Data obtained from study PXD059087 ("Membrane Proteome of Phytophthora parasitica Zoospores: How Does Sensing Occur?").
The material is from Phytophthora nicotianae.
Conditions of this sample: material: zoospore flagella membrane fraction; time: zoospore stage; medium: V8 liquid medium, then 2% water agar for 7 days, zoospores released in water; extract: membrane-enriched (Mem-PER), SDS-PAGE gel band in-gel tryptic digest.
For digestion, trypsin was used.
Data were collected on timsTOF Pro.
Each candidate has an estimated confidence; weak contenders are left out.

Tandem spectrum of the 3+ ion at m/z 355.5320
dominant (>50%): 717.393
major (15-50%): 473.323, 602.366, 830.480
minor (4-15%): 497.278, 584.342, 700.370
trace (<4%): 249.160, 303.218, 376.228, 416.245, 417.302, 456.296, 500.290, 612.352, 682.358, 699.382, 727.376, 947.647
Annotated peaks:
y2 +KR: 303.22
y4 +GL: 473.32
y5 +E: 602.37
y6 +D: 717.39
y7 +L: 830.48
y8^2 +Y: 497.28
y4-NH3: 456.30
y6-H2O: 699.38
y6-NH3: 700.37
Leading candidate: AYLDEGLKR
Estimated confidence: 0.99
Calculated mass: 1063.5662 Da
Mass error: +7.5 ppm
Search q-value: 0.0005
Measured neutral mass: 1063.574 Da
Residues the ladder does not order: G6-L7, K8-R9